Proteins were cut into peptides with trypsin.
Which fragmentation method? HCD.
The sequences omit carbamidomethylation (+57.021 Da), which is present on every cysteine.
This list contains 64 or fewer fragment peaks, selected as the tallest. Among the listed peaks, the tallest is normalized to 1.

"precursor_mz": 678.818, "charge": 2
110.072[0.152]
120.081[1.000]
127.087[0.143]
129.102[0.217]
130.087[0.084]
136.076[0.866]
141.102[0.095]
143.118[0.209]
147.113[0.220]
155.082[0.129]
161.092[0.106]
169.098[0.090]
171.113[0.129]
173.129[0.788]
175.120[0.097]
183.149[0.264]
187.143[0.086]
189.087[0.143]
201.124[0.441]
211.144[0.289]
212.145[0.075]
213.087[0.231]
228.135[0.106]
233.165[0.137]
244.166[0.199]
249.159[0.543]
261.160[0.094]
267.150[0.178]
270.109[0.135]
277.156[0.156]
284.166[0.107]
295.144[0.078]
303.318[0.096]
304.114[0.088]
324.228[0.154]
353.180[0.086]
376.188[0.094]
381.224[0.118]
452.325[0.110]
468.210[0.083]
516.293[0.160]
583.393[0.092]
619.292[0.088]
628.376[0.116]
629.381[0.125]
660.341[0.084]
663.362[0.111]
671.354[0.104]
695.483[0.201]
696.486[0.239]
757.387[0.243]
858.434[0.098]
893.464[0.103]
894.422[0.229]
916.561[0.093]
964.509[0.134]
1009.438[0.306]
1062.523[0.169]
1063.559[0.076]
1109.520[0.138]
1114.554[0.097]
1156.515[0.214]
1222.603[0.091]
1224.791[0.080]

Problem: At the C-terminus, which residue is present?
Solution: K, that is, lysine.

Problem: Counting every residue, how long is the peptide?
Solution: Residues: 11.

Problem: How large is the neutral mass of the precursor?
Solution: 1355.621 Da, found by subtracting 1.00728 from the m/z and multiplying the difference by 2.

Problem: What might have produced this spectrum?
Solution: SLFDFQDEDLK [very strong]

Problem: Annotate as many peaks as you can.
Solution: 120.081 imm(F), 129.102 y1-H2O, 130.087 y1-NH3, 147.113 y1, 173.129 a2, 201.124 b2, 376.188 int(LFD), 619.292 y5, 894.422 y7, 1009.438 y8, 1156.515 y9

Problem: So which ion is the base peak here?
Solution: Ion: imm(F). m/z: 120.081. Corresponds to the immonium ion of phenylalanine.

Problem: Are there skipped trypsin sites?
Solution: None.

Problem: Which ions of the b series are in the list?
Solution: b2.